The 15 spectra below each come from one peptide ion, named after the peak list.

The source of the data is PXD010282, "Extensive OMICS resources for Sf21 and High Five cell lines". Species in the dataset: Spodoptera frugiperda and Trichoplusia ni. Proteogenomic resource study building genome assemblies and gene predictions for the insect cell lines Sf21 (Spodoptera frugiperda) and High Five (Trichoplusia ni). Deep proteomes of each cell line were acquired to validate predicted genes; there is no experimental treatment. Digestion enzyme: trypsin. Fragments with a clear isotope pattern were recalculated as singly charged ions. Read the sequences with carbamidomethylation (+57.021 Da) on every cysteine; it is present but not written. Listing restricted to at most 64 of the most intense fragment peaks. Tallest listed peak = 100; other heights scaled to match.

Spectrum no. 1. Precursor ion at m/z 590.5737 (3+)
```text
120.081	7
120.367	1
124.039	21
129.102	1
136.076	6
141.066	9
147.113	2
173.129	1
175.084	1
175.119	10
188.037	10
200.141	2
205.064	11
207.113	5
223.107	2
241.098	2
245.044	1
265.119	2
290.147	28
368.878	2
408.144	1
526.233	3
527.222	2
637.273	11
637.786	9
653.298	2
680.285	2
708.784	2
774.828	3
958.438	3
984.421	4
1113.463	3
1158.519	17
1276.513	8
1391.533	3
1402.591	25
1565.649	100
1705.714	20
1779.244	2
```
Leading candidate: GM[Oxidation]YEDFSRDTFDDR - very high
Peak assignments:
120.081: imm F
136.076: imm Y
141.066: b2-CH4SO
175.119: y1
205.064: b2
290.147: y2
408.144: internal YED
637.273: y10^2
1158.519: y9
1402.591: y11
1565.649: y12

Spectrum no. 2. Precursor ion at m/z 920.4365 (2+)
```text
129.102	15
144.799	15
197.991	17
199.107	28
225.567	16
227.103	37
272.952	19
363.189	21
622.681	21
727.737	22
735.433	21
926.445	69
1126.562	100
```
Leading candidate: PEMENLSIGEIYTSEK - high
Peak assignments:
129.102: y1-H2O
199.107: a2
227.103: b2
363.189: y3
926.445: y8
1126.562: y10

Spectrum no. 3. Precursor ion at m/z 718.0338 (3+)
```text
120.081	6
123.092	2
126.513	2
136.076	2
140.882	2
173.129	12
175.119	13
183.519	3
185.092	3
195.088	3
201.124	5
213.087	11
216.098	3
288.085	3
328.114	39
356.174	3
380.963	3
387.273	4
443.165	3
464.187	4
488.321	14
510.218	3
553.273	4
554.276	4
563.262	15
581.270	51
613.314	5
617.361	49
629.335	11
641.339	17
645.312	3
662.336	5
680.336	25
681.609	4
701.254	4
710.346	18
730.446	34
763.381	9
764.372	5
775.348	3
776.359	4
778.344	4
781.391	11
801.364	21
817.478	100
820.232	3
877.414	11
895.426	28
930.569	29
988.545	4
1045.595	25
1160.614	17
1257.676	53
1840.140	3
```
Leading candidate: GHGETVVTNPDDLSIETLVR - very high
Peak assignments:
173.129: internal TV-CO
175.119: y1
185.092: internal PD-CO
195.088: b2
201.124: internal TV
213.087: internal PD
216.098: internal TN
328.114: internal PDD
387.273: y3
464.187: b5-H2O
488.321: y4
553.273: a6
563.262: b6-H2O
581.270: b6
617.361: y5
629.335: y11^2
662.336: b7-H2O
680.336: b7
730.446: y6
763.381: b8-H2O
781.391: b8
817.478: y7
877.414: b9-H2O
895.426: b9
930.569: y8
1045.595: y9
1160.614: y10
1257.676: y11

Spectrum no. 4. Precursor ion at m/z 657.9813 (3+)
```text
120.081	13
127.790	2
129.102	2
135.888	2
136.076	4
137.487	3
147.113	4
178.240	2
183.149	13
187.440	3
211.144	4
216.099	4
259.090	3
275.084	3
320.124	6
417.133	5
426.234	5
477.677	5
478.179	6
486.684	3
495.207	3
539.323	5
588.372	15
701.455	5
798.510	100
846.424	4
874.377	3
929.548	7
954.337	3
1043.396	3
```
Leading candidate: FGDYQCNSAMPISQLLK - high
Peak assignments:
120.081: imm F
129.102: y1-H2O
136.076: imm Y
147.113: y1
183.149: internal PI-CO
211.144: internal PI
216.099: internal SQ
275.084: internal CN
320.124: b3
426.234: internal PISQ
539.323: internal PISQL
588.372: y5
701.455: y6
798.510: y7
929.548: y8
954.337: b8-H2O
1043.396: b9

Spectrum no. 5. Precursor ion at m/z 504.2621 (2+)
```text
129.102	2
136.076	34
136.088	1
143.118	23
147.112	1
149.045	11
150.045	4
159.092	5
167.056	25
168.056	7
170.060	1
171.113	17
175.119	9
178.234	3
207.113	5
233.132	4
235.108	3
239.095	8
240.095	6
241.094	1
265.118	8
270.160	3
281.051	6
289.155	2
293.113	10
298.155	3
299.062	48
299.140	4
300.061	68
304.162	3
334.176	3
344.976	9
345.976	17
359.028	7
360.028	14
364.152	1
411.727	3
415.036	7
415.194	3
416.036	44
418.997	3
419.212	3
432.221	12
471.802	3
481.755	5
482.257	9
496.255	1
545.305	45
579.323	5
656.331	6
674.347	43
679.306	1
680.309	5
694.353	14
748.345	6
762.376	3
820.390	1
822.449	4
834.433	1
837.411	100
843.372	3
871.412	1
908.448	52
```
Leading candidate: VAYEIQER - very high
Peak assignments:
136.076: imm Y
143.118: a2
171.113: b2
175.119: y1
207.113: internal AY-CO
235.108: internal AY
265.118: internal YE-CO
293.113: internal YE
304.162: y2
334.176: b3
364.152: internal AYE
415.194: y3-NH3
419.212: y6^2
432.221: y3
545.305: y4
656.331: y5-H2O
674.347: y5
820.390: y6-NH3
837.411: y6
908.448: y7

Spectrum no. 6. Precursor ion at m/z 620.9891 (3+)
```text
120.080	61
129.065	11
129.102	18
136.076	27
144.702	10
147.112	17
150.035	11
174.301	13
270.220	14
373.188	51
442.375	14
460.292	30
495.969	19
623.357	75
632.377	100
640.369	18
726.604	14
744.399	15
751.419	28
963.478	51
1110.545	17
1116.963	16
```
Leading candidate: KFIAYQFSDEPFQIK - high
Peak assignments:
120.080: imm F
129.102: y1-H2O
136.076: imm Y
147.112: y1
373.188: internal PFQ
460.292: b4
623.357: b5
632.377: y5
744.399: y6-NH3
751.419: b6
963.478: y8
1110.545: y9

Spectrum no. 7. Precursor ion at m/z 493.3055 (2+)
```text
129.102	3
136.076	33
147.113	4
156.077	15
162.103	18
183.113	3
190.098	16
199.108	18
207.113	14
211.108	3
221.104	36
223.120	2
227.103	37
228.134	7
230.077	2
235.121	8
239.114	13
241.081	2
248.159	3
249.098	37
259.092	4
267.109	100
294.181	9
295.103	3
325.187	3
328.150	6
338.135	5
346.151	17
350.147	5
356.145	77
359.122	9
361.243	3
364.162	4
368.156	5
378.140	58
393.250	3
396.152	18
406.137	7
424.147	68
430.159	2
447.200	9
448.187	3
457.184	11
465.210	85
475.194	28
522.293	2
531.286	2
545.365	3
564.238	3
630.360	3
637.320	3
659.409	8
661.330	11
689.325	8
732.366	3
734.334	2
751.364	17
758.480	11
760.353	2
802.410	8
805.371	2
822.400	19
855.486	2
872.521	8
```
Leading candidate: LNVNALLTK - high
Peak assignments:
129.102: y1-H2O
147.113: y1
211.108: b2-NH3
228.134: b2
248.159: y2
361.243: y3
545.365: y5
659.409: y6
758.480: y7
855.486: y8-NH3
872.521: y8

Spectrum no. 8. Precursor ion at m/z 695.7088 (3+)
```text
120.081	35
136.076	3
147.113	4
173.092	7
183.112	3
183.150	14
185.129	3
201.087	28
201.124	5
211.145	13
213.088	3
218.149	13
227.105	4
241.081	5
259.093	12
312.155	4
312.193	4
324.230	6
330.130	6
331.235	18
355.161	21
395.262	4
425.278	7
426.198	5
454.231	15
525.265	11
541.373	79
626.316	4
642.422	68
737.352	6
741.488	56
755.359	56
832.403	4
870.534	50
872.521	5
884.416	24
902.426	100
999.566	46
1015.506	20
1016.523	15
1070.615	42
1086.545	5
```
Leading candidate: APEQVTEFIAEEVTPIIAK - very high
Peak assignments:
120.081: imm F
147.113: y1
173.092: internal AE-CO
183.150: internal PI-CO
185.129: internal IA
201.087: internal AE
201.124: y2-NH3
211.145: internal PI
218.149: y2
227.105: internal PE
241.081: internal EE-H2O
259.093: internal EE
312.193: internal TPI
324.230: internal PII
330.130: internal AEE
331.235: y3
355.161: internal PEQ
425.278: internal TPII
426.198: b4
454.231: internal PEQV
525.265: b5
541.373: y5
626.316: b6
642.422: y6
737.352: b7-H2O
741.488: y7
755.359: b7
870.534: y8
884.416: b8-H2O
902.426: b8
999.566: y9
1015.506: b9
1070.615: y10
1086.545: b10

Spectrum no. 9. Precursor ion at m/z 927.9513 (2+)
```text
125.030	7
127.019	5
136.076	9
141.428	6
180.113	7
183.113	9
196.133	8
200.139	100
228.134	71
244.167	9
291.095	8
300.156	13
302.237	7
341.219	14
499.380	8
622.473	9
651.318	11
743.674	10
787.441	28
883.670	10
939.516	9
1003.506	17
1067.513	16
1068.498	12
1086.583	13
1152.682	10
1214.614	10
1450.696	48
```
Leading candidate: NILGENFTDSLIM[Oxidation]M[Oxidation]PK - high
Peak assignments:
200.139: a2
228.134: b2
244.167: y2
300.156: internal LGE
341.219: b3
651.318: y5
787.441: y7-CH4SO
1067.513: y9
1450.696: y13-CH4SO

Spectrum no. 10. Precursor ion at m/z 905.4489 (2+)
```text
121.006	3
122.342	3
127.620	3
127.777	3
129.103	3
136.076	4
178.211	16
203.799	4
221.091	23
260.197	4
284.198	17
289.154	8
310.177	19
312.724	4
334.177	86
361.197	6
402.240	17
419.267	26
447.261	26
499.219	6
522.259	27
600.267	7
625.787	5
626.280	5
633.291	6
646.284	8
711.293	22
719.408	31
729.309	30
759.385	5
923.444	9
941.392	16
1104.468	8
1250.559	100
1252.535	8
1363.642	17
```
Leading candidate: YGLLLPDDGSKEPDYK - high
Peak assignments:
129.103: y1-H2O
136.076: imm Y
221.091: b2
284.198: internal GLL
310.177: y2
334.177: b3
419.267: a4
447.261: b4
522.259: y4
600.267: internal PDDGSK
625.787: y11^2
633.291: y5-H2O
923.444: y8
1250.559: y11
1363.642: y12

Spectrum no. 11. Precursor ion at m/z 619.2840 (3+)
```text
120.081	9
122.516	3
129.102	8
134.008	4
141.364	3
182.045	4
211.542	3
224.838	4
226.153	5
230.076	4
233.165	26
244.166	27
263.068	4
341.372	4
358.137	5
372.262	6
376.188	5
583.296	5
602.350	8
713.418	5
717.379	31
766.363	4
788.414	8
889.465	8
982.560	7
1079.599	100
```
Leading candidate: IFDM[Oxidation]SGGDQTADTEKPK - high
Peak assignments:
120.081: imm F
129.102: y1-H2O
230.076: internal GGD
233.165: a2
244.166: y2
263.068: internal DM[Oxidation]
358.137: internal GGDQ
372.262: y3
376.188: b3
602.350: y5
717.379: y6
788.414: y7
889.465: y8

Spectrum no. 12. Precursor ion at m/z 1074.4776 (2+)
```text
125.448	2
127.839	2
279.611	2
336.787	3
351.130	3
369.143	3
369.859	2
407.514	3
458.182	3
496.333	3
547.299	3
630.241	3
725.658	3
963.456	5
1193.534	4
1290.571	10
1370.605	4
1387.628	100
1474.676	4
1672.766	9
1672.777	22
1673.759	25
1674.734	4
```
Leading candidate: ESSTAPTSPPDDNTNSPFQR - high
Peak assignments:
458.182: b5-H2O
547.299: y4
963.456: y8
1193.534: y10
1290.571: y11
1370.605: y12-NH3
1387.628: y12
1474.676: y13
1672.766: y15

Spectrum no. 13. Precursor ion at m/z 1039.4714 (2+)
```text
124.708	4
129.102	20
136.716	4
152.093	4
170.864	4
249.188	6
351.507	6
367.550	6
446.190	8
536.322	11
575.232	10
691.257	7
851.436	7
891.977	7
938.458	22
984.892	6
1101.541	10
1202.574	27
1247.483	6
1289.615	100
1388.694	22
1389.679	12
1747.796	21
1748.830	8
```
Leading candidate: DSKDEDVSTYSWEFLTR - very high
Peak assignments:
446.190: b4
536.322: y4
575.232: b5
851.436: y6
938.458: y7
1101.541: y8
1202.574: y9
1289.615: y10
1388.694: y11
1747.796: y14

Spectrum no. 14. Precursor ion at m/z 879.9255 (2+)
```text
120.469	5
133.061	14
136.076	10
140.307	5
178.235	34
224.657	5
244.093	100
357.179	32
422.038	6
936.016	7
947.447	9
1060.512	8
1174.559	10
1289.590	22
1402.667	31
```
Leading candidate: DQIIDNLDDNLDIDK - high
Peak assignments:
244.093: b2
357.179: b3
947.447: y8
1060.512: y9
1174.559: y10
1289.590: y11
1402.667: y12

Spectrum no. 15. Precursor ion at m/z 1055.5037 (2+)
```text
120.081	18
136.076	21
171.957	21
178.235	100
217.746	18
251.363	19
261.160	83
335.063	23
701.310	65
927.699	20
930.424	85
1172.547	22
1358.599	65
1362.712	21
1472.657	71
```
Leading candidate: IFYTLNGEELGTAYEFDK - high
Peak assignments:
120.081: imm F
136.076: imm Y
261.160: b2
701.310: y5
930.424: y8
1172.547: y10
1358.599: y12
1472.657: y13